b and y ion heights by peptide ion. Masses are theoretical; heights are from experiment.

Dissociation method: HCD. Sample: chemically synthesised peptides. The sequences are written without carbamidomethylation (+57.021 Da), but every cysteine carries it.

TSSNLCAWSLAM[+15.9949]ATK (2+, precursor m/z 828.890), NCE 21
1154.5333 : 100% <y10>
737.3862 : 79% <y7>
923.4655 : 67% <y8>
994.5026 : 60% <y9>
503.2460 : 49% <b5>
734.8498 : 35% <y13(2+)>
537.2701 : 32% <y5>
920.3931 : 24% <b8>
466.2330 : 22% <y4>
734.3138 : 19% <b7>
650.3542 : 19% <y6>
1267.6173 : 18% <y11>
319.1976 : 18% <y3>
663.2767 : 16% <b6>
390.1619 : 14% <b4>
147.1128 : 11% <y1>
248.1605 : 11% <y2>
1191.5463 : 7% <b11>
691.3338 : 6% <y12(2+)>
1007.4251 : 6% <b9>
778.3658 : 5% <y14(2+)>
189.0870 : 5% <b2>
1338.5817 : 5% <b12>
1120.5092 : 5% <b10>
1381.6603 : 4% <y12>
1510.6665 : 4% <b14>
1409.6188 : 3% <b13>
634.3123 : 3% <y11(2+)>
577.7703 : 1% <y10(2+)>
1468.6923 : 1% <y13>

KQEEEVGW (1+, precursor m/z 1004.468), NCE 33
743.3570 : 100% <b6>
644.2886 : 94% <b5>
386.2034 : 63% <b3>
515.2460 : 49% <b4>
257.1608 : 49% <b2>
262.1186 : 29% <y2>
800.3785 : 27% <b7>
205.0972 : 21% <y1>
361.1870 : 12% <y3>
876.3734 : 3% <y7>
490.2296 : 3% <y4>
748.3148 : 3% <y6>

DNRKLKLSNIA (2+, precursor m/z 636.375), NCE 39
755.4523 : 100% <b6>
535.3093 : 97% <b9(2+)>
478.2878 : 80% <b8(2+)>
627.3573 : 72% <b5>
386.1783 : 66% <b3>
378.2298 : 62% <b6(2+)>
434.7718 : 55% <b7(2+)>
203.1390 : 49% <y2>
514.2732 : 47% <b4>
1069.6113 : 47% <b9>
868.5363 : 42% <b7>
591.8513 : 33% <b10(2+)>
955.5684 : 28% <b8>
645.3930 : 26% <y6>
578.8617 : 18% <y10(2+)>
230.0771 : 15% <b2>
517.2980 : 12% <y5>

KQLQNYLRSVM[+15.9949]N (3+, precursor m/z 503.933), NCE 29
133.0608 : 100% <y1>
689.3690 : 76% <b11(2+)>
615.8513 : 62% <b10(2+)>
612.3464 : 25% <b5>
566.3171 : 24% <b9(2+)>
735.3818 : 22% <y6>
622.2977 : 22% <y5>
280.0962 : 16% <y2>
498.3035 : 9% <b4>
522.8011 : 8% <b8(2+)>
775.4097 : 7% <b6>
370.2449 : 6% <b3>
388.2085 : 5% <b6(2+)>
306.6768 : 4% <b5(2+)>
257.1608 : 3% <b2>
898.4451 : 2% <y7>
249.6554 : 2% <b4(2+)>
1012.4880 : 2% <y8>
368.1945 : 2% <y6(2+)>
888.4938 : 2% <b7>
449.7262 : 2% <y7(2+)>

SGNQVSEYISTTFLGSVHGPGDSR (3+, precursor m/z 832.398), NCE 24
1005.4818 : 100% <y19(2+)>
1055.0160 : 31% <y20(2+)>
486.2307 : 23% <b5>
759.3708 : 22% <y15(2+)>
387.1623 : 21% <b4>
815.9128 : 21% <y16(2+)>
897.4445 : 20% <y17(2+)>
262.1510 : 15% <y2>
961.9658 : 15% <y18(2+)>
588.2736 : 9% <y6>
725.3325 : 7% <y7>
968.4544 : 6% <y10>
259.1037 : 6% <b3>
1119.0453 : 6% <y21(2+)>
715.8548 : 4% <y14(2+)>
665.3309 : 3% <y13(2+)>
531.2521 : 3% <y5>
865.3687 : 3% <b8>
573.2627 : 3% <b6>
702.3053 : 3% <b7>
1081.5385 : 2% <y11>
978.4527 : 2% <b9>
1228.6069 : 2% <y12>
614.8071 : 2% <y12(2+)>
541.2729 : 2% <y11(2+)>
824.4009 : 2% <y8>
484.7309 : 2% <y10(2+)>
145.0608 : 2% <b2>
911.4330 : 2% <y9>
1329.6545 : 1% <y13>
175.1190 : 1% <y1>
1517.7343 : 1% <y15>
363.1699 : 1% <y7(2+)>
1117.5216 : 1% <b22(2+)>
456.2201 : 1% <y9(2+)>
1430.7023 : 1% <y14>
1060.0082 : 1% <b21(2+)>
1065.4847 : 1% <b10>
412.7041 : 1% <y8(2+)>
954.4603 : 1% <b18(2+)>
1176.0668 : 1% <y22(2+)>

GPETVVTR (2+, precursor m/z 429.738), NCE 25
575.3511 : 100% <y5>
704.3937 : 87% <y6>
375.2350 : 71% <y3>
155.0815 : 65% <b2>
474.3035 : 50% <y4>
401.2269 : 45% <y7(2+)>
284.1241 : 41% <b3>
276.1666 : 22% <y2>
385.1718 : 15% <b4>
484.2402 : 10% <b5>
175.1190 : 8% <y1>

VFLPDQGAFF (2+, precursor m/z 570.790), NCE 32
166.0863 : 100% <y1>
313.1547 : 69% <y2>
247.1441 : 52% <b2>
781.3515 : 18% <y7>
757.3879 : 16% <b7>
828.4250 : 16% <b8>
441.2133 : 11% <y4>
360.2282 : 4% <b3>

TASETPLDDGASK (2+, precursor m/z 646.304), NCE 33
802.3941 : 100% <y8>
173.0921 : 48% <b2>
903.4418 : 27% <y9>
147.1128 : 27% <y1>
1119.5165 : 23% <y11>
234.1448 : 18% <y2>
362.2034 : 17% <y4>
401.7007 : 15% <y8(2+)>
477.2303 : 13% <y5>
592.2573 : 10% <y6>
452.2245 : 10% <y9(2+)>
260.1241 : 10% <b3>
1032.4844 : 10% <y10>
705.3414 : 9% <y7>

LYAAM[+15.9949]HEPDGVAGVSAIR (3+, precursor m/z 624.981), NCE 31
673.3992 : 100% <y7>
602.3621 : 83% <y6>
1041.5687 : 61% <y11>
446.2722 : 44% <y4>
798.8936 : 39% <y16(2+)>
277.1547 : 28% <b2>
829.4890 : 20% <y9>
1101.4669 : 19% <b10>
832.3658 : 16% <b7>
545.3406 : 15% <y5>
880.4252 : 14% <y17(2+)>
654.3387 : 11% <y13(2+)>
1170.6113 : 10% <y12>
175.1190 : 9% <y1>
551.2371 : 8% <b10(2+)>
359.2401 : 7% <y3>
763.3750 : 7% <y15(2+)>
348.1918 : 6% <b3>
727.8564 : 5% <y14(2+)>
1200.5354 : 5% <b11>
944.5160 : 5% <y10>
772.4676 : 5% <y8>
1307.6703 : 4% <y13>
273.1739 : 3% <y5(2+)>
703.3232 : 3% <b6>
288.2030 : 3% <y2>
600.7713 : 2% <b11(2+)>
522.7264 : 2% <b9(2+)>
1044.4456 : 2% <b9>
1328.5940 : 2% <b13>
416.6866 : 2% <b7(2+)>
337.2032 : 1% <y7(2+)>
566.2643 : 1% <b5>
419.2289 : 1% <b4>
465.2129 : 1% <b8(2+)>
1271.5725 : 1% <b12>
664.8006 : 1% <b13(2+)>

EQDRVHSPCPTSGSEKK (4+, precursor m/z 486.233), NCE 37
635.3359 : 100% <y6>
555.2433 : 75% <b9(2+)>
548.3038 : 47% <y5>
275.2078 : 43% <y2>
475.2279 : 40% <b8(2+)>
852.3959 : 34% <b7>
765.3638 : 34% <b6>
426.7016 : 30% <b7(2+)>
833.4363 : 22% <y8>
383.1855 : 20% <b6(2+)>
736.3835 : 20% <y7>
147.1128 : 18% <y1>
529.2365 : 17% <b4>
491.2824 : 16% <y4>
628.3049 : 16% <b5>
318.1716 : 9% <y6(2+)>
246.1448 : 6% <y4(2+)>
404.2504 : 5% <y3>
417.2218 : 4% <y8(2+)>
1109.4792 : 4% <b9>
274.6556 : 3% <y5(2+)>
138.1075 : 1% <y2(2+)>